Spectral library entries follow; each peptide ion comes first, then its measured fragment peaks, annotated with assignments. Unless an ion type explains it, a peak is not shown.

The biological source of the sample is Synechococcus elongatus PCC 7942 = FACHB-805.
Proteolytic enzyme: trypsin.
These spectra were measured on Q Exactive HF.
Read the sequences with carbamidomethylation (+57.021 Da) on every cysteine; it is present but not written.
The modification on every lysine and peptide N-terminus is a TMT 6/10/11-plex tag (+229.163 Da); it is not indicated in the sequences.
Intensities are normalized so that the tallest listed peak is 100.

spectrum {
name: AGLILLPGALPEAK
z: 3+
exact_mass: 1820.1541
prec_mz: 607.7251
697.481|100 "b5"
673.408|99 "y4"
376.276|84 "y1"
584.397|81 "b4"
226.119|75 "PGA internal"
230.170|60 "cleaved tag"
447.313|49 "y2"
155.082|49 "PG internal"
810.565|47 "b6"
471.313|44 "b3"
576.356|25 "y3"
337.208|19 "y4^2+"
301.207|15 "b1"
199.108|15 "PE-CO internal"
227.103|12 "PE internal"
443.318|11 "a3"
358.229|10 "b2"
556.403|10 "a4"
339.203|9 "LPGA internal"
669.486|7 "a5"
}
Chance of being right: 0.99

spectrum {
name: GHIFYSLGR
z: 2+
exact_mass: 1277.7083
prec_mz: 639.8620
230.170|100 "cleaved tag"
175.119|86 "y1"
110.072|75 "immonium H"
136.076|73 "immonium Y"
424.251|39 "b2"
120.081|31 "immonium F"
537.335|28 "b3"
158.093|28 "y1-NH3"
684.403|16 "b4"
287.192|15 "b1"
742.388|15 "y6"
112.087|14 "immonium R-NH3"
458.748|13 "b6-H2O^2+"
396.255|12 "a2"
855.473|12 "y7"
215.114|12 "y2-NH3"
342.705|11 "b4^2+"
}
Chance of being right: 0.99

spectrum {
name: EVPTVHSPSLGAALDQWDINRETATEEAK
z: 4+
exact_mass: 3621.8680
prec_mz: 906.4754
110.072|100 "immonium H"
755.450|54 "b5"
458.281|35 "b2"
656.382|27 "b4"
230.170|26 "cleaved tag"
490.274|23 "b7^2+"
446.758|23 "b6^2+"
1323.177|19 "b22^2+"
727.455|18 "a5"
359.213|16 "b1"
1174.591|15 "y19^2+ 13C"
376.276|14 "y1"
225.098|14 "HS internal"
960.486|13 "y14^2+"
447.313|13 "y2"
745.904|11 "y11^2+"
1174.090|10 "y19^2+"
638.371|9 "b4-H2O"
185.092|8 "SP internal"
892.508|8 "b6"
1322.675|8 "y22^2+"
737.440|8 "b5-H2O"
979.540|7 "b7"
902.222|7 "parent-NH3^4+"
576.355|6 "y3"
430.286|6 "a2"
902.473|6 "parent-NH3^4+ 13C"
1018.001|5 "y15^2+"
157.097|5 "SP-CO internal"
1110.061|5 "y17^2+"
481.269|5 "b7-H2O^2+"
573.311|5 "b9-H2O^2+"
}
Chance of being right: 0.99

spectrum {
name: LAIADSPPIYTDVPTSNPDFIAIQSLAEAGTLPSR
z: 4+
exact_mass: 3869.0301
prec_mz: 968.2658
800.472|100 "b6"
713.440|64 "b5"
136.076|53 "immonium Y"
359.204|52 "y3"
782.462|52 "b6-H2O"
230.170|42 "cleaved tag"
701.394|37 "y7"
901.474|36 "y9"
1107.663|33 "b9"
527.376|33 "b3"
630.357|31 "y6"
175.119|29 "y1"
1101.590|26 "y11"
1413.769|26 "y14"
1229.650|24 "y12"
414.292|23 "b2"
687.336|21 "PPIYTD internal"
213.087|21 "PD internal"
400.183|20 "PTSN internal"
120.081|18 "immonium F"
360.156|18 "PDF internal"
342.177|17 "y3-NH3"
598.412|15 "b4"
830.435|15 "y8"
1342.736|15 "y13"
1014.557|14 "y10"
472.288|14 "y4"
199.108|12 "PT internal"
343.255|11 "b1"
}
Chance of being right: 0.99